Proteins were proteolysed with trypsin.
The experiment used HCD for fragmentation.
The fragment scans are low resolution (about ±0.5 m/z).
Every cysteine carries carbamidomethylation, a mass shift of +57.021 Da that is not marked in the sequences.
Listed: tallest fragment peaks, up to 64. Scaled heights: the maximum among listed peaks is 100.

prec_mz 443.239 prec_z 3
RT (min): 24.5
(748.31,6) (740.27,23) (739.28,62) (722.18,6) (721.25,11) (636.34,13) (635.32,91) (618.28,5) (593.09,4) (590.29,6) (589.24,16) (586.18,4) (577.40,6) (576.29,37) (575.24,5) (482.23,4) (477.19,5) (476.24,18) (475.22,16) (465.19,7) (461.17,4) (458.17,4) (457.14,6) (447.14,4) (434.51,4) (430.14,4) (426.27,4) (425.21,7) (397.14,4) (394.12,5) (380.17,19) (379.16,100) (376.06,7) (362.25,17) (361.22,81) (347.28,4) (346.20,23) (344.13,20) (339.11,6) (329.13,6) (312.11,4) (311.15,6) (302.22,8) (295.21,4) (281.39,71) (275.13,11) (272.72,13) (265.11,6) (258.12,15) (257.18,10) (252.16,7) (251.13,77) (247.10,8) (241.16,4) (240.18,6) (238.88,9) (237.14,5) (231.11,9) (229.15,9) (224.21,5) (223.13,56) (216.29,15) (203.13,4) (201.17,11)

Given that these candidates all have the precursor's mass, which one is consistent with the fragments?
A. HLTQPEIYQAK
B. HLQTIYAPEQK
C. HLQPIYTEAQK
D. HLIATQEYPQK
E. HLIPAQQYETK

Best fit: C

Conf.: 99%
Assignments:
a2: 223.13
b4++: 238.88
b2: 251.13
y2-H2O: 257.18
y2-NH3: 258.12
y2: 275.13
b5++: 295.21
y3-NH3: 329.13
y3: 346.20
b3-H2O or y6-H2O++: 361.22
b3: 379.16
b3 isotope: 380.17
y4: 475.22
b4: 476.24
b4 isotope: 477.19
y5: 576.29
y5 isotope: 577.40
b5: 589.24
b5 isotope: 590.29
y6: 739.28
y6 isotope: 740.27